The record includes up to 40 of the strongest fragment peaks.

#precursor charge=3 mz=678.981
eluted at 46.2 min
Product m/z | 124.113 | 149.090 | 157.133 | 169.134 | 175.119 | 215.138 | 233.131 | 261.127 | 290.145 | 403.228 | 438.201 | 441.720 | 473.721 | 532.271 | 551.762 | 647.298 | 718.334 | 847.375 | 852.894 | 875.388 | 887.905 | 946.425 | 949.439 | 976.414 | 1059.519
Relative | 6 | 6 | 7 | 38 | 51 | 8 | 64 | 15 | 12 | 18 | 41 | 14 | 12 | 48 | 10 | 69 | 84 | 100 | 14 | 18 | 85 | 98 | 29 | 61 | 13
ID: M(+15.99)LAEREEALEEADELDR (confidence 0.99)
Chemical formula: C82H135N23O35S | Calculated mass: 2033.9212 Da | Share of listed intensity explained: 86% | Backbone bonds with an ion: 11 of 16 | Protein: Nucleolar protein 12 (NOL12, Q9UGY1) | Position in protein: 71-87 | Protein's organism: Homo sapiens | Neutral mass: 2033.921 Da
Annotated peaks:
y1 175.119
a2 233.131
b2 261.127
y2 290.145
y3 403.228
b7++ 438.201
b8++ 473.721
y4 532.271
y5 647.298
y6 718.334
y7 847.375
b7 875.388
y15++ 887.905
b8 946.425
y8 976.414
b9 1059.519

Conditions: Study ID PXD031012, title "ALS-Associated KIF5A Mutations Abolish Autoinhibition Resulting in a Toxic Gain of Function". Taxon: Homo sapiens. Recorded for this sample: strain: SK-N-AS; material: cell lysate; treatment: anti-V5 immunoprecipitation; time: 24 h after transfection; extract: V5 immunoprecipitate eluate; method: nanoLC C18, positive mode, DDA, Q Exactive. Protease: trypsin.